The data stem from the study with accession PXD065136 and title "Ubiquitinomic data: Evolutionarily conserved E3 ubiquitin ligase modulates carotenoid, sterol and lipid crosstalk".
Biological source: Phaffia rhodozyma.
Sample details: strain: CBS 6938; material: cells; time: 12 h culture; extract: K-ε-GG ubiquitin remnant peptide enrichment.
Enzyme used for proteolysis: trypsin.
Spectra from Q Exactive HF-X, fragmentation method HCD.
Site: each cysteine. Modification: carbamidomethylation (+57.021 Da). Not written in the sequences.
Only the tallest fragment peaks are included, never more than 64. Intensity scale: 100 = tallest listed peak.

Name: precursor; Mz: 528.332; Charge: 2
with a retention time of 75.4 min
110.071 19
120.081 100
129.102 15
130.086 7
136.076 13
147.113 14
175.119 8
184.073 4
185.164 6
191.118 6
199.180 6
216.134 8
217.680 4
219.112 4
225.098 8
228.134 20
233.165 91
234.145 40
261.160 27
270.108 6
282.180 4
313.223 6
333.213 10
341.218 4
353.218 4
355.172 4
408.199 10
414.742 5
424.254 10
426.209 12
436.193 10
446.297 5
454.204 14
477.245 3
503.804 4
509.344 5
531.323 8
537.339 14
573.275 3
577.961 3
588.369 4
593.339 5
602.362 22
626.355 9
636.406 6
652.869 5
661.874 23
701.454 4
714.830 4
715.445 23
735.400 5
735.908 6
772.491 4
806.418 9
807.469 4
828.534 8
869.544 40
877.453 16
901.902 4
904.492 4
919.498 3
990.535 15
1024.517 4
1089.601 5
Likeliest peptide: AGVILASVGLR, probability 90%
Modifications: none
Molecular formula: C47H86N14O13
Calculated mass: 1054.6499 Da
Share of listed intensity explained: 13%
Bonds covered: 5 of 10
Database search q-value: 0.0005
Measured neutral mass: 1054.649 Da
Order taken from the database: A1-V3, S7-L10
Fragment ions: y1 (175.119), b3 (228.134), a4 (313.223), b4 (341.218), y5 (531.323), y6 (602.362), y7 (715.445), y8 (828.534)